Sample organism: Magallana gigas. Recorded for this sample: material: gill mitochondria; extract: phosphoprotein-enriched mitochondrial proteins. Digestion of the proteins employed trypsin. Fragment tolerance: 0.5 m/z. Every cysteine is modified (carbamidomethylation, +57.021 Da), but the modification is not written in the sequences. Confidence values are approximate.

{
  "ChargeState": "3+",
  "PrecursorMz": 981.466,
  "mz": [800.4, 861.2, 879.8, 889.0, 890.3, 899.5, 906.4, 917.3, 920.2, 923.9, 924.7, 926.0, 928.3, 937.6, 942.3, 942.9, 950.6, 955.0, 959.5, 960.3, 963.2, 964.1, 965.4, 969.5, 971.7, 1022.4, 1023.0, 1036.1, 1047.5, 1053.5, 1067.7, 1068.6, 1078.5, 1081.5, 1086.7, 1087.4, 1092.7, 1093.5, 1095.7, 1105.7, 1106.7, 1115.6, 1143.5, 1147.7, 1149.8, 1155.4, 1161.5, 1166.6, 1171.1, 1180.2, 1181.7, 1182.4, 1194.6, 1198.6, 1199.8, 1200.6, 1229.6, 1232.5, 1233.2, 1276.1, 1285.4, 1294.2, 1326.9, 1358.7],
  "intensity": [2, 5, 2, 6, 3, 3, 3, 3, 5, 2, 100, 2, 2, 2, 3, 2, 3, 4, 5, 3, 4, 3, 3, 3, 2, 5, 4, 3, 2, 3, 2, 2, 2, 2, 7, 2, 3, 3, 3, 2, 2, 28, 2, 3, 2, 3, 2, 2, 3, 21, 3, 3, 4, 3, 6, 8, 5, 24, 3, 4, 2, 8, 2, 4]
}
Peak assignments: 899.5 b8; 1086.7 y9; 1115.6 y19 2+; 1180.2 y20 2+
Likeliest peptide: ILEEVEGECYSFSEALPALSHFQMR - 90%
Formula: C130H196N32O42S2 | Theoretical neutral mass: 2941.3626 Da | Matched intensity: 16% | Cleavages seen: 4 of 24 | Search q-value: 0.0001 | Precursor neutral mass: 2941.376 Da | Residues whose order the peaks leave open: I1-V5, G7-E8, C9-L16, P17-R25